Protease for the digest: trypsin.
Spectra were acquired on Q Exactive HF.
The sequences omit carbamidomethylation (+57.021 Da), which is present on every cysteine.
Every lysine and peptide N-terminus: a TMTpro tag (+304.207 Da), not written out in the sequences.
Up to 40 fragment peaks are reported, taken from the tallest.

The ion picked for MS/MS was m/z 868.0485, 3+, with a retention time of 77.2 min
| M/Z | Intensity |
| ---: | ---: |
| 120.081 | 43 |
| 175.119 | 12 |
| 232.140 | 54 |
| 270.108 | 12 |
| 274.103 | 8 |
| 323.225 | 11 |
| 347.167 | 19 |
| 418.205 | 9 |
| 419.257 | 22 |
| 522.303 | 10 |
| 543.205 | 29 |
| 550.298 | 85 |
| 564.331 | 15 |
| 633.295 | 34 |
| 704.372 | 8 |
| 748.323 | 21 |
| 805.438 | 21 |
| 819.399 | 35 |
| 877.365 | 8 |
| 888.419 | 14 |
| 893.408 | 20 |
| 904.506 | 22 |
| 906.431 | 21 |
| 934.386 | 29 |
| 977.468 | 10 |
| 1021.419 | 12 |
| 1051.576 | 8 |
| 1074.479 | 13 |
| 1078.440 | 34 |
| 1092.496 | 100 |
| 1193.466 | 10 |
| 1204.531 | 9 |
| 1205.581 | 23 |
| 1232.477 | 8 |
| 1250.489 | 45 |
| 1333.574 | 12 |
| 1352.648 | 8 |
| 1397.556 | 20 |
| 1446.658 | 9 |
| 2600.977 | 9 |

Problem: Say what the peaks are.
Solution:
175.119: y1
232.140: y2
347.167: y3
418.205: y4
633.295: y7
748.323: y8
877.365: y9
934.386: y10
1021.419: y11
1078.440: y12
1193.466: y13
1250.489: y14
1397.556: y15
419.257: b1
550.298: b2
704.372: b4
819.399: b5
906.431: b6
977.468: b7
1092.496: b8
1205.581: b9
1352.648: b10
1232.477: y14-H2O
888.419: b6-H2O
1074.479: b8-H2O
522.303: a2
270.108: int. PGD
274.103: int. DSA
543.205: int. PGDSAD
120.081: immonium F

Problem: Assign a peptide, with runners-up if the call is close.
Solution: NMPGDSADLFGDGSGEDGSAAN[+0.9840]GR [99%]

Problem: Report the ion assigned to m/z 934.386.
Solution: The m/z 934.386 peak is y10, meaning the last 10 residues (GEDGSAANGR), charge 1+.

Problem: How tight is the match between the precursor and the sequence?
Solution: Taking 868.0476 as the calculated m/z, the error equals +1.0 ppm.

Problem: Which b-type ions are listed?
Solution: b1, b2, b4, b5, b6, b7, b8, b9 and b10.